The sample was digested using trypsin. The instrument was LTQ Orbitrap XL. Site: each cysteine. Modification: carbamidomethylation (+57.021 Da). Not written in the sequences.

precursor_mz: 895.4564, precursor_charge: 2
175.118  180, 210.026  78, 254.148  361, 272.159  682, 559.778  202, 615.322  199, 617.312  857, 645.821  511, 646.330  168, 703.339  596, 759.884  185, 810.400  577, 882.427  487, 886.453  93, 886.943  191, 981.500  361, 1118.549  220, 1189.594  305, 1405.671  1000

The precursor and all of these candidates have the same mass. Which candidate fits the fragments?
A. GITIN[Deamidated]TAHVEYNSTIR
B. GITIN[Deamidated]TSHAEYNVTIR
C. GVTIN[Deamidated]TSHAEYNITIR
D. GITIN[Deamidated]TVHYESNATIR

Answer: A, GITIN[Deamidated]TAHVEYNSTIR. b and y ions matched to peaks: 12 for A, 8 for B, 2 for C and 8 for D.

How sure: confident
Peaks accounted for:
y1: 175.118
y7: 882.427
y8: 981.500
y9: 1118.549
y9++: 559.778
y10: 1189.594
y11++: 645.821
y12: 1405.671
y12++: 703.339
y13++: 759.884
y14++: 810.400
b3: 272.159
b3-H2O: 254.148
precursor-H2O++: 886.453
precursor-NH3++: 886.943